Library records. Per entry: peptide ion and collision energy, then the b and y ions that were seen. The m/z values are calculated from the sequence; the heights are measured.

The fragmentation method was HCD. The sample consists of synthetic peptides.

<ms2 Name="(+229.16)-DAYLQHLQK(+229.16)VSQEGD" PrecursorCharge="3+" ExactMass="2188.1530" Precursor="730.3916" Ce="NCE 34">
<moz>134.045 191.066 345.197 416.234 479.253 535.795 579.298 599.825 685.367 692.382 778.453 820.440 827.988 957.499 991.526 1119.584 1232.668</moz>
<int>3.7 1.9 48.1 14.8 66.7 18.5 50.0 16.7 14.8 51.9 14.8 100.0 7.4 7.4 13.0 18.5 16.7</int>
<annotation>"y(1)+" "y(2)+" "b(1)+" "b(2)+" "b(6)++" "b(7)++" "b(3)+" "b(8)++" "y(10)++" "b(4)+" "b(9)++" "b(5)+" "b(10)++" "b(6)+" "y(7)+" "y(8)+" "y(9)+"</annotation>
</ms2>

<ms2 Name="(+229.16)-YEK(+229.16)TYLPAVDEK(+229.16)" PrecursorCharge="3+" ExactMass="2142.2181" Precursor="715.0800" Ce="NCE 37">
<moz>376.276 393.234 440.271 444.255 490.794 505.318 522.276 572.326 620.345 628.868 677.395 712.913 719.414 762.447 790.451 811.482 819.961 876.003 879.534 884.482 887.504 980.582 1000.588 1143.645 1163.651 1256.729 1264.699</moz>
<int>22.0 8.0 7.0 13.0 26.0 48.0 9.0 100.0 31.0 72.0 6.0 17.0 18.0 4.0 14.0 4.0 9.0 2.0 2.0 2.0 60.0 4.0 8.0 6.0 2.0 7.0 2.0</int>
<annotation>"y(1)+" "b(1)+" "b(3)++" "y(6)++" "b(4)++" "y(2)+" "b(2)+" "b(5)++" "y(3)+" "b(6)++" "b(7)++" "b(8)++" "y(4)+" "b(9)++" "y(5)+" "y(10)++" "b(10)++" "y(11)++" "b(3)+" "b(11)++" "y(6)+" "b(4)+" "y(7)+" "b(5)+" "y(8)+" "b(6)+" "y(9)+"</annotation>
</ms2>

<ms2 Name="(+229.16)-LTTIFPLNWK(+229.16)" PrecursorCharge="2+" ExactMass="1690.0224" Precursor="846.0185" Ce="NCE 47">
<moz>343.254 376.276 444.302 545.350 562.355 658.434 676.398 789.482 805.502 886.535 1033.603 1129.682</moz>
<int>70.0 45.0 62.0 100.0 28.0 35.0 17.0 4.0 14.0 15.0 3.0 1.0</int>
<annotation>"b(1)+" "y(1)+" "b(2)+" "b(3)+" "y(2)+" "b(4)+" "y(3)+" "y(4)+" "b(5)+" "y(5)+" "y(6)+" "b(8)+"</annotation>
</ms2>

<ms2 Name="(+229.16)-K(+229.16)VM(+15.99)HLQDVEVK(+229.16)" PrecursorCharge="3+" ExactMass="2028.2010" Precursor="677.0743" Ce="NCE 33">
<moz>294.218 343.752 376.276 417.270 475.344 485.799 542.341 598.845 604.387 606.370 663.884 703.455 713.418 777.939 818.482 946.541 970.591 1059.625 1196.684</moz>
<int>11.1 13.9 75.0 15.3 50.0 75.0 97.2 9.7 68.1 61.1 100.0 61.1 27.8 27.8 75.0 73.6 9.7 19.4 13.9</int>
<annotation>"b(1)++" "b(2)++" "y(1)+" "b(3)++" "y(2)+" "b(4)++" "b(5)++" "y(8)++" "y(3)+" "b(6)++" "b(7)++" "y(4)+" "b(8)++" "b(9)++" "y(5)+" "y(6)+" "b(4)+" "y(7)+" "y(8)+"</annotation>
</ms2>

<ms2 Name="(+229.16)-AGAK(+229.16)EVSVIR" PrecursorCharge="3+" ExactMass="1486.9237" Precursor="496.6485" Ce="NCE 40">
<moz>175.119 288.203 301.207 358.229 387.271 393.766 429.266 458.287 474.303 507.821 530.340 551.337 573.372 594.369 600.871 657.413 702.414 1014.635 1101.667</moz>
<int>100.0 7.0 7.0 6.0 3.0 8.0 6.0 36.0 8.0 18.0 3.0 60.0 11.0 11.0 15.0 11.0 7.0 3.0 6.0</int>
<annotation>"y(1)+" "y(2)+" "b(1)+" "b(2)+" "y(3)+" "b(4)++" "b(3)+" "b(5)++" "y(4)+" "b(6)++" "y(7)++" "b(7)++" "y(5)+" "y(9)++" "b(8)++" "b(9)++" "y(6)+" "b(6)+" "b(7)+"</annotation>
</ms2>

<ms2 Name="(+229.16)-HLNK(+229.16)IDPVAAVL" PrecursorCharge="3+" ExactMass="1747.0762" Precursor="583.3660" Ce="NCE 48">
<moz>132.102 184.118 231.170 240.660 297.682 367.229 472.313 476.311 480.313 532.853 590.366 594.356 638.893 688.427 723.945 1179.725</moz>
<int>7.0 2.0 12.0 1.0 14.0 25.0 2.0 27.0 9.0 11.0 100.0 5.0 9.0 7.0 1.0 1.0</int>
<annotation>"y(1)+" "b(1)++" "y(2)+" "b(2)++" "b(3)++" "b(1)+" "y(5)+" "b(4)++" "b(2)+" "b(5)++" "b(6)++" "b(3)+" "b(7)++" "b(8)++" "b(9)++" "b(6)+"</annotation>
</ms2>

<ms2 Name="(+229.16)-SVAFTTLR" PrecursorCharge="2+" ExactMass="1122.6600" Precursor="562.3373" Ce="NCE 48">
<moz>175.119 288.203 317.202 389.251 416.271 487.308 490.298 634.376 637.367 708.404 735.424 807.472</moz>
<int>74.0 11.0 61.0 4.0 72.0 100.0 3.0 27.0 3.0 4.0 7.0 2.0</int>
<annotation>"y(1)+" "y(2)+" "b(1)+" "y(3)+" "b(2)+" "b(3)+" "y(4)+" "b(4)+" "y(5)+" "y(6)+" "b(5)+" "y(7)+"</annotation>
</ms2>

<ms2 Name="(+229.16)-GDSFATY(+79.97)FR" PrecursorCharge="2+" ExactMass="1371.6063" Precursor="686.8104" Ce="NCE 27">
<moz>175.119 287.192 322.187 402.219 489.251 565.217 636.319 707.356 737.302 808.404 884.370 971.402 1051.433 1198.502</moz>
<int>53.0 7.0 5.0 100.0 12.0 6.0 21.0 26.0 14.0 13.0 7.0 33.0 11.0 8.0</int>
<annotation>"y(1)+" "b(1)+" "y(2)+" "b(2)+" "b(3)+" "y(3)+" "b(4)+" "b(5)+" "y(5)+" "b(6)+" "y(6)+" "y(7)+" "b(7)+" "b(8)+"</annotation>
</ms2>

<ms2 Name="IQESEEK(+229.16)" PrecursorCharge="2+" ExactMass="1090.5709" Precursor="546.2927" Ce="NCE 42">
<moz>242.150 371.193 376.276 505.318 634.361 721.393 850.436</moz>
<int>63.0 9.0 99.0 90.0 40.0 100.0 76.0</int>
<annotation>"b(2)+" "b(3)+" "y(1)+" "y(2)+" "y(3)+" "y(4)+" "y(5)+"</annotation>
</ms2>

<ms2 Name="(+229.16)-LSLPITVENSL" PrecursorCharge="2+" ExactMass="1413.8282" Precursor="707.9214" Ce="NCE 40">
<moz>132.102 219.134 343.254 430.286 543.370 640.423 753.507 854.555 953.623 1082.666</moz>
<int>3.0 8.0 13.0 40.0 100.0 10.0 30.0 23.0 3.0 2.0</int>
<annotation>"y(1)+" "y(2)+" "b(1)+" "b(2)+" "b(3)+" "b(4)+" "b(5)+" "b(6)+" "b(7)+" "b(8)+"</annotation>
</ms2>

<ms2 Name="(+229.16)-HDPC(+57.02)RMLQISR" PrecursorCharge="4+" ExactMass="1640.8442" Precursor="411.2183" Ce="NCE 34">
<moz>175.119 184.118 241.632 262.151 299.152 342.832 367.229 375.235 380.527 387.539 448.224 452.263 482.256 503.294 513.744 532.279 570.286 579.309 580.805 616.378 634.315 747.418</moz>
<int>32.0 59.0 33.0 33.0 17.0 7.0 68.0 42.0 2.0 17.0 15.0 12.0 58.0 21.0 13.0 36.0 17.0 4.0 100.0 7.0 8.0 6.0</int>
<annotation>"y(1)+" "b(1)++" "b(2)++" "y(2)+" "b(5)+++" "b(6)+++" "b(1)+" "y(3)+" "b(7)+++" "y(9)+++" "b(5)++" "y(7)++" "b(2)+" "y(4)+" "b(6)++" "y(8)++" "b(7)++" "b(3)+" "y(9)++" "y(5)+" "b(8)++" "y(6)+"</annotation>
</ms2>

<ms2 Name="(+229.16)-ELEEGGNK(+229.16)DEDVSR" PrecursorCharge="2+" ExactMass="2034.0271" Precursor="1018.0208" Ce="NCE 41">
<moz>175.119 262.151 359.213 361.219 472.297 476.246 601.339 605.289 653.333 715.880 720.316 730.382 780.401 787.404 837.915 838.918 844.425 930.965 958.468 1077.574 1191.617 1248.638 1305.660 1430.753 1434.702 1563.745 1674.822 1676.829 1860.923</moz>
<int>39.0 12.0 66.0 100.0 22.0 23.0 40.0 77.0 5.0 10.0 15.0 21.0 4.0 9.0 31.0 5.0 8.0 5.0 10.0 6.0 5.0 6.0 24.0 14.0 15.0 8.0 16.0 9.0 12.0</int>
<annotation>"y(1)+" "y(2)+" "b(1)+" "y(3)+" "b(2)+" "y(4)+" "b(3)+" "y(5)+" "y(10)++" "b(9)++" "y(6)+" "b(4)+" "b(10)++" "b(5)+" "b(11)++" "y(13)++" "b(6)+" "b(13)++" "b(7)+" "y(7)+" "y(8)+" "y(9)+" "y(10)+" "b(9)+" "y(11)+" "y(12)+" "b(11)+" "y(13)+" "b(13)+"</annotation>
</ms2>

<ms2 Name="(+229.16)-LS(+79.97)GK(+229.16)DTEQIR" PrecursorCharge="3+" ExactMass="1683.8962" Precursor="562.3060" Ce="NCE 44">
<moz>175.119 288.203 343.254 416.262 520.283 545.304 559.822 588.333 646.352 761.379</moz>
<int>100.0 11.0 25.0 28.0 4.0 10.0 3.0 11.0 59.0 8.0</int>
<annotation>"y(1)+" "y(2)+" "b(1)+" "y(3)+" "b(5)++" "y(4)+" "y(7)++" "y(8)++" "y(5)+" "y(6)+"</annotation>
</ms2>